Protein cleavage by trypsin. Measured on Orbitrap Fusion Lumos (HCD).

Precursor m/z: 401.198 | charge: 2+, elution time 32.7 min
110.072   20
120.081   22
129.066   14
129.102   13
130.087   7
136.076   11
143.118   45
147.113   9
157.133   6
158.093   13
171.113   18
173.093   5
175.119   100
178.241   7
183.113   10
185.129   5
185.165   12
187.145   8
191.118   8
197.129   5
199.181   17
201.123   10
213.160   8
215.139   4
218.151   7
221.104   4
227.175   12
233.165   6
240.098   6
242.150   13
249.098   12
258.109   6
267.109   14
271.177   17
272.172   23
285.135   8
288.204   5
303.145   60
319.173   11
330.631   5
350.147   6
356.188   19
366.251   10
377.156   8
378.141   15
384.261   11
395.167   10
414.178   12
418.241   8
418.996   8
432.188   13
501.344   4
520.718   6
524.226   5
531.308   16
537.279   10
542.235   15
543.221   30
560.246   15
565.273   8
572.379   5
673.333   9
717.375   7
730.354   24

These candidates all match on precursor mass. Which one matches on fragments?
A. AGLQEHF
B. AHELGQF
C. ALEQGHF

Option A. b and y ions with a match: 7 for A, 1 for B and 3 for C.

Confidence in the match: 0.99
Fragment assignments: 110.072 is immonium H | 120.081 is immonium F | 129.066 is b2 | 242.150 is b3 | 285.135 is y2-H2O | 303.145 is y2 | 377.156 is int(QEH-H2O) | 395.167 is int(QEH) | 414.178 is y3-H2O | 432.188 is y3 | 542.235 is y4-H2O | 543.221 is y4-NH3 | 560.246 is y4 | 673.333 is y5 | 730.354 is y6